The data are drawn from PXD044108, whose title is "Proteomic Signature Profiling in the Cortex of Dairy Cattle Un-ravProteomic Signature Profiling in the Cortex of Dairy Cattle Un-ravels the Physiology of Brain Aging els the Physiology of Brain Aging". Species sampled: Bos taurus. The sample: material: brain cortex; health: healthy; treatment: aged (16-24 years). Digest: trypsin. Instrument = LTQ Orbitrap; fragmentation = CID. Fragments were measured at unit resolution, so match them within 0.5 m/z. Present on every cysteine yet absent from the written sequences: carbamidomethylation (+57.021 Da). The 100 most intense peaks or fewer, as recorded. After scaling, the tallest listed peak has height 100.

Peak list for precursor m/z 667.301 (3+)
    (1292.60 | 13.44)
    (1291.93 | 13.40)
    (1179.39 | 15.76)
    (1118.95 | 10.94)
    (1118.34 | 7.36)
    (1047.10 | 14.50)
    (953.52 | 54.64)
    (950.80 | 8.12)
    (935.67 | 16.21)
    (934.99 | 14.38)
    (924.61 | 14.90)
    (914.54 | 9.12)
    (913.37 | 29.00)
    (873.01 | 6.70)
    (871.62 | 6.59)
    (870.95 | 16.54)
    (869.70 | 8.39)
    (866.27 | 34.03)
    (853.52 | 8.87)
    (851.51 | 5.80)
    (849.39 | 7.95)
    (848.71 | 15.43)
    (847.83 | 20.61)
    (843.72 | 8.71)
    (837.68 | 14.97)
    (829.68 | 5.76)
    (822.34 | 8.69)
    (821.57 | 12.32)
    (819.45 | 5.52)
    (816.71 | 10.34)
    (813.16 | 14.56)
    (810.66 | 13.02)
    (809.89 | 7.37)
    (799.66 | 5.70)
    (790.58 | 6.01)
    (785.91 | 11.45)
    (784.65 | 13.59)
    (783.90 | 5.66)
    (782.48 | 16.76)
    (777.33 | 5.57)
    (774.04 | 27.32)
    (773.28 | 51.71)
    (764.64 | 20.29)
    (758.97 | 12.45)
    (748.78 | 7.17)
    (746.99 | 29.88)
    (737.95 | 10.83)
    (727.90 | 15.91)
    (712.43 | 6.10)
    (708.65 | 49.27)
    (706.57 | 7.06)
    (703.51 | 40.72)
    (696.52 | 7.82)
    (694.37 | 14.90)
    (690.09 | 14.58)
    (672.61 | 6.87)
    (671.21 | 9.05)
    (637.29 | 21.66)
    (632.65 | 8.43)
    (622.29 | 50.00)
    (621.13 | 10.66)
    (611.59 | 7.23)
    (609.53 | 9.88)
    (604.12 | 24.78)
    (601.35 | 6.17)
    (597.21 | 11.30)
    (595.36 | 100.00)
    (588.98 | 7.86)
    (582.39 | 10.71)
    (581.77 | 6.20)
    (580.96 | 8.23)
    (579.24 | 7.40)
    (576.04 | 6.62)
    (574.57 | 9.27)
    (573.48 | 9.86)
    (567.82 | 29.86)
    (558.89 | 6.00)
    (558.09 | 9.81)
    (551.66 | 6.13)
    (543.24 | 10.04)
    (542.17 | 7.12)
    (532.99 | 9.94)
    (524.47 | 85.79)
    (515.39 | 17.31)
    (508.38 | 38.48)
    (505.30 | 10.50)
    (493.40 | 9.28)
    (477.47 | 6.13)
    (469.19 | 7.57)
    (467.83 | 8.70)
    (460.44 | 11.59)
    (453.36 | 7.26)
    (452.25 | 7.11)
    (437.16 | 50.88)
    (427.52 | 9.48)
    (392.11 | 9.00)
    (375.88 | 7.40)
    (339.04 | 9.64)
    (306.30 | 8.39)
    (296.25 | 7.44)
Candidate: M[Oxidation]EDTEPFSPELLSAMMR - secure
Mods: oxidation on M1
Molecular formula: C84H134N20O30S3
Monoisotopic mass: 1998.8737 Da
Matched intensity: 48%
Bond coverage: 12 of 16
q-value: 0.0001
Organism: Bos taurus
Observed mass: 1998.881 Da
Order taken from the database: M1-D3, P6-F7, P9-E10
Peaks accounted for:
306.30	y2
392.11	b3
437.16	y3
477.47	b8^2+
493.40	b4
508.38	y4
524.47	y9^2+
567.82	y10^2+
595.36	y5
622.29	b5
690.09	y12^2+
703.51	b12^2+
708.65	y6
746.99	b13^2+
773.28	b14-H2O^2+
782.48	b14^2+
821.57	y7
866.27	b7
913.37	b16^2+
953.52	b8
1179.39	b10
1292.60	b11